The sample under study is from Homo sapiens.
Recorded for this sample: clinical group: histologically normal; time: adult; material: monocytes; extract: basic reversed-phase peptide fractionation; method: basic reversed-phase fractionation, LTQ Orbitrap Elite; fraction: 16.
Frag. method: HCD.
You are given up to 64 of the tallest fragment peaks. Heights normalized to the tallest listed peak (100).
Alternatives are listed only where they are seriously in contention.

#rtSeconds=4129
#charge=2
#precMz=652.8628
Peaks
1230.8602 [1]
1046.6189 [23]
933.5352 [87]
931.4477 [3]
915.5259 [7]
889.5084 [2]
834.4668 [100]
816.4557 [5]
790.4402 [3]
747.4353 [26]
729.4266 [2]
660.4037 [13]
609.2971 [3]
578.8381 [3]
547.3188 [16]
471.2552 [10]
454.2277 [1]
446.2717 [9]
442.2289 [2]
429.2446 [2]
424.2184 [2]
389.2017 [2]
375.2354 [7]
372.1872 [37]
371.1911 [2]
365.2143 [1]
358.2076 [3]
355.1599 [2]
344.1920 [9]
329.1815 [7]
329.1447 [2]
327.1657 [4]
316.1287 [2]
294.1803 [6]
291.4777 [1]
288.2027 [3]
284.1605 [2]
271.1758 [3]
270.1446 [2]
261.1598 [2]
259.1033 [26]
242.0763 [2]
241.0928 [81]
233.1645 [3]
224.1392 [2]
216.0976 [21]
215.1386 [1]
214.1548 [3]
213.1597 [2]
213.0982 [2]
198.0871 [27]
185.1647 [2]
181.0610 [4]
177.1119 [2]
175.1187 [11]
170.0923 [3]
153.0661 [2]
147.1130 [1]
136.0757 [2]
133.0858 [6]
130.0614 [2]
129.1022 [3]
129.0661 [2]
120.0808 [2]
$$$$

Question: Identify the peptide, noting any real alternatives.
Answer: (carb)-SQIVSSITASLR (prob. 0.99)

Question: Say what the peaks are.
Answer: 175.12 y1, 185.16 int IV-CO, 213.16 int IV, 215.14 int IT, 241.09 b2-H2O, 242.08 b2-NH3, 259.10 b2, 271.18 y2-NH3, 288.20 y2, 344.19 a3, 355.16 b3-NH3, 358.21 y3-NH3, 365.21 y7-H2O++, 372.19 b3, 375.24 y3, 389.20 int SSIT, 429.24 y4-NH3, 446.27 y4, 454.23 b4-NH3, 471.26 b4, 547.32 y5, 578.84 y11-H2O++, 660.40 y6, 729.43 y7-H2O, 747.44 y7, 816.46 y8-H2O, 834.47 y8, 915.53 y9-H2O, 933.54 y9, 1046.62 y10

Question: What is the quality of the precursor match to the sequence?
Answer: A theoretical m/z of 652.8621 puts the error at +1.1 ppm.

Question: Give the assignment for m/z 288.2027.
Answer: m/z 288.2027 is y2: the last 2 residues (LR), charge 1+.

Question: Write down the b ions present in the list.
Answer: b2, b3 and b4.

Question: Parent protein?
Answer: Tubulin alpha-1B chain (TUBA1B, P68363), residues 232 to 243; number of other genes with the same peptide: 4.